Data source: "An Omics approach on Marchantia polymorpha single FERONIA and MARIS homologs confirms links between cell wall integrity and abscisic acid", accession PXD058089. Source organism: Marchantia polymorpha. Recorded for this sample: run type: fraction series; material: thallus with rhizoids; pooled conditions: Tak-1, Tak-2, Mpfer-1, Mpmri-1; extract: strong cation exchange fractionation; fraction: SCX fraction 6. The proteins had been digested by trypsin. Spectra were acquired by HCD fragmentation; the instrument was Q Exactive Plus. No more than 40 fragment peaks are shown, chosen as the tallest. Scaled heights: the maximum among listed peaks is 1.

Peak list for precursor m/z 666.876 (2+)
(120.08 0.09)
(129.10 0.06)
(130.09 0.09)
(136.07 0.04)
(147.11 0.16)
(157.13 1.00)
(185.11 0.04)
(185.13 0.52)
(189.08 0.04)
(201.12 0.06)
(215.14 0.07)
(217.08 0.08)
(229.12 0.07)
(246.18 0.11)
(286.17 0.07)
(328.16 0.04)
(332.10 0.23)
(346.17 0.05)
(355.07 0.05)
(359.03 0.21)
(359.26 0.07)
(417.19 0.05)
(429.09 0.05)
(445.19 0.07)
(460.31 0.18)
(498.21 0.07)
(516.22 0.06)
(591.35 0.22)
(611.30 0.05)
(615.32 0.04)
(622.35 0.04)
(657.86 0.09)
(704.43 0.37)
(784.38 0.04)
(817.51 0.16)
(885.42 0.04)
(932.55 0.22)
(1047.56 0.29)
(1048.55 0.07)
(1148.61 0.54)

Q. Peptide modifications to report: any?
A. Negative.

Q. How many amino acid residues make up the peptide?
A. It contains 12 residues.

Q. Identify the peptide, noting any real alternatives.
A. ALTDDILMTLVK - 99%

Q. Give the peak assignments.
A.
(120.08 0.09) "none"
(129.10 0.06) "y1-18"
(130.09 0.09) "y1-17"
(136.07 0.04) "none"
(147.11 0.16) "y1"
(157.13 1.00) "a2"
(185.11 0.04) "none"
(185.13 0.52) "b2"
(189.08 0.04) "int TD-28"
(201.12 0.06) "int DI-28"
(215.14 0.07) "int LT"
(217.08 0.08) "int TD"
(229.12 0.07) "int DI"
(246.18 0.11) "y2"
(286.17 0.07) "b3"
(328.16 0.04) "int LMT-18"
(332.10 0.23) "int TDD"
(346.17 0.05) "int LMT"
(355.07 0.05) "none"
(359.03 0.21) "none"
(359.26 0.07) "y3"
(417.19 0.05) "none"
(429.09 0.05) "none"
(445.19 0.07) "int LTDD"
(460.31 0.18) "y4"
(498.21 0.07) "b5-18"
(516.22 0.06) "b5"
(591.35 0.22) "y5"
(611.30 0.05) "b6-18"
(615.32 0.04) "none"
(622.35 0.04) "y11-18(2+)"
(657.86 0.09) "precursor-18(2+)"
(704.43 0.37) "y6"
(784.38 0.04) "none"
(817.51 0.16) "y7"
(885.42 0.04) "none"
(932.55 0.22) "none"
(1047.56 0.29) "y9"
(1048.55 0.07) "none"
(1148.61 0.54) "y10"

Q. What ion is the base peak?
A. m/z 157.13 is due to a2, that is, the first 2 residues (AL), charge 1+, minus CO.

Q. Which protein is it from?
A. F-box domain-containing protein (AXG93_3506s1230, A0A176VKG2), residues 108 to 119 (not unique: other genes encoding it, 10).